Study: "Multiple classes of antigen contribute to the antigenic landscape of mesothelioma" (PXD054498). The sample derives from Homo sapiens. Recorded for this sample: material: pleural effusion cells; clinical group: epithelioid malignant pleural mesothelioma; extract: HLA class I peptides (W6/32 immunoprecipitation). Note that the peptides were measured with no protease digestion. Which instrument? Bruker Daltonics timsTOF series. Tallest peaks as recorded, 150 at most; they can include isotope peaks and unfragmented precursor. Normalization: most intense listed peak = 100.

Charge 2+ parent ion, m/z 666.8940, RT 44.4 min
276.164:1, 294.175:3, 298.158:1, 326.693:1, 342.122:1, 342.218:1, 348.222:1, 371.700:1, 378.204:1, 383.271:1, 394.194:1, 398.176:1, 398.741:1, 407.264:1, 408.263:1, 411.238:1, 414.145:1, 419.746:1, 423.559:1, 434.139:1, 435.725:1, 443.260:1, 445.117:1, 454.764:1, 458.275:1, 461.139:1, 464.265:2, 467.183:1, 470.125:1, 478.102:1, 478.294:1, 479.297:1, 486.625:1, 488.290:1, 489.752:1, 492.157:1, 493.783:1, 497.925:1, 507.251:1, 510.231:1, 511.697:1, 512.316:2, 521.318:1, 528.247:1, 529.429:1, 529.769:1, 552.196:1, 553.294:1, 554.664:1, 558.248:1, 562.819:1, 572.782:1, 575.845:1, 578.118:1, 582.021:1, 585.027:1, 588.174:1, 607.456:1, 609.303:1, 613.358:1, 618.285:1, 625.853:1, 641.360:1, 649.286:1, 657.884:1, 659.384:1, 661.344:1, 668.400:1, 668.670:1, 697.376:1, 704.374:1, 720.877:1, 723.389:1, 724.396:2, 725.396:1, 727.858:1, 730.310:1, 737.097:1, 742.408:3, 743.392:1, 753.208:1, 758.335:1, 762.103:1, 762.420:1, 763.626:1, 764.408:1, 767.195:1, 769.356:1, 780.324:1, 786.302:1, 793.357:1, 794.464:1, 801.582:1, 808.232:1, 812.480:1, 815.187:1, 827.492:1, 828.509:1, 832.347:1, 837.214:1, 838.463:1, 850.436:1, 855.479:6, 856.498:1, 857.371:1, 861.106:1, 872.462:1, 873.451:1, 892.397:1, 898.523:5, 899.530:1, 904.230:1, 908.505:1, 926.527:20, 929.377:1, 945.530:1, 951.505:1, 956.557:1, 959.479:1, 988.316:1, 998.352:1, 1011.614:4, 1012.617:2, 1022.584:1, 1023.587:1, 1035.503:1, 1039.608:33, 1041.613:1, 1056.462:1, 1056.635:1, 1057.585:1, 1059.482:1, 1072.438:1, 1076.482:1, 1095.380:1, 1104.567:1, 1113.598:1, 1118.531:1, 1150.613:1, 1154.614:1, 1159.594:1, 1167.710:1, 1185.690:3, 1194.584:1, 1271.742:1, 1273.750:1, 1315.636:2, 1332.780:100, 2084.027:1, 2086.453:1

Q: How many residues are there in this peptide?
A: 11 residues in total.

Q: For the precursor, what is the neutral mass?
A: First m/z − 1.00728, then × 2: 1331.773 Da.

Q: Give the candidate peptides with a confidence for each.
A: RIIEETLALKF (very strong)

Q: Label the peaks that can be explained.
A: 1332.780: precursor; 1039.608: b9; 926.527: b8; 855.479: b7; 898.523: a8; 1011.614: a9; 294.175: y2; 742.408: b6; 724.396: b6-H2O; 1012.617: a9 isotope; 512.316: b4; 407.264: y3; 657.884: precursor-H2O 2+; 1167.710: b10; 613.358: a5; 641.360: b5; 383.271: b3; 725.396: b6-H2O isotope; 1022.584: b9-NH3; 371.700: b6 2+; 838.463: b7-NH3; 478.294: y4; 408.263: y3 isotope; 827.492: a7; 575.845: b10-NH3 2+; 899.530: a8 isotope; 908.505: b8-H2O; 1023.587: b9-NH3 isotope; 411.238: y7 2+; 454.764: b8-H2O 2+; 276.164: y2-H2O

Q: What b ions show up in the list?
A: b3, b4, b5, b6, b7, b8, b9 and b10.

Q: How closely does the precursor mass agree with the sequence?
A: We calculate m/z 666.8979, so the error is -5.9 ppm.